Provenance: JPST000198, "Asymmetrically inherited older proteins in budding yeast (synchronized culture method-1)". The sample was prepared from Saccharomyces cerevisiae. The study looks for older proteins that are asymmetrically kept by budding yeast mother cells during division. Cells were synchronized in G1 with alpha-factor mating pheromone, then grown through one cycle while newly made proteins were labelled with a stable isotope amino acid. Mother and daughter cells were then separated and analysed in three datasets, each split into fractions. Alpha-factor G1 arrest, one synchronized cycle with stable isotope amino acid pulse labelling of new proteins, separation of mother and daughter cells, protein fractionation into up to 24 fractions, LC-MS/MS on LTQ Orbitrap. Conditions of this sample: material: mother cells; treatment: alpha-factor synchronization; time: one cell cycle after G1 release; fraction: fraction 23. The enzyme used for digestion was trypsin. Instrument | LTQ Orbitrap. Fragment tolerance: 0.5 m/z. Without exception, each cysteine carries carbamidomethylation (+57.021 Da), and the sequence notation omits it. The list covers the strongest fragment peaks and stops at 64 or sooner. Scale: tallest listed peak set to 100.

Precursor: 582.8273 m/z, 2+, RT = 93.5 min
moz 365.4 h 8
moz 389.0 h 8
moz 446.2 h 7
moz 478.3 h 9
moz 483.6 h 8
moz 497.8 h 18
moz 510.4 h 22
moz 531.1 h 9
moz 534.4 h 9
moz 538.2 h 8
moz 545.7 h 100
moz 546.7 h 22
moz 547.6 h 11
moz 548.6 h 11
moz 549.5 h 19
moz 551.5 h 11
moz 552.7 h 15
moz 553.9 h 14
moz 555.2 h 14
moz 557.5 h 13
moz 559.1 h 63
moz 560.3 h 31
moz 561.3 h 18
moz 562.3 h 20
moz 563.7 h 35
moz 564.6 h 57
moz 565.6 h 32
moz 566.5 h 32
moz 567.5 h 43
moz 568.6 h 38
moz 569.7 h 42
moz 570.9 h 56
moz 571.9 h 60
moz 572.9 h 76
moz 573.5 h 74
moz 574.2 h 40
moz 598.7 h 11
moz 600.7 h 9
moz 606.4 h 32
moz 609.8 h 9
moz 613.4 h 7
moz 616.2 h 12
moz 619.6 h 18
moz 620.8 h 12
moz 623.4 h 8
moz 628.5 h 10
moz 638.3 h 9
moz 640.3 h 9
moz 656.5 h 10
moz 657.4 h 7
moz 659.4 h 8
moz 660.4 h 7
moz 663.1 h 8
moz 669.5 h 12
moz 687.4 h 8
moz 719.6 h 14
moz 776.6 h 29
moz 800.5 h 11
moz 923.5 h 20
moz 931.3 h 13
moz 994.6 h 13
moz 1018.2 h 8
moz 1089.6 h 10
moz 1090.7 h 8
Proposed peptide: GIAFGLGAIMSK (secure)
PTMs: none | Monoisotopic mass: 1163.6373 Da | Mass error: +2.4 ppm | Cleavages seen: 8 of 11 | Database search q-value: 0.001 | Source protein: Proteasome component ECM29 (ECM29, P38737) | Neutral mass: 1163.640 Da
Fragment annotation: 365.4 -> y(3), 478.3 -> y(4), 549.5 -> y(5), 606.4 -> y(6), 719.6 -> y(7), 776.6 -> y(8), 389.0 -> y(8)++, 923.5 -> y(9), 994.6 -> y(10), 497.8 -> y(10)++, 446.2 -> b(5), 687.4 -> b(8), 800.5 -> b(9), 669.5 -> b(8)-H2O, 573.5 -> precursor-H2O++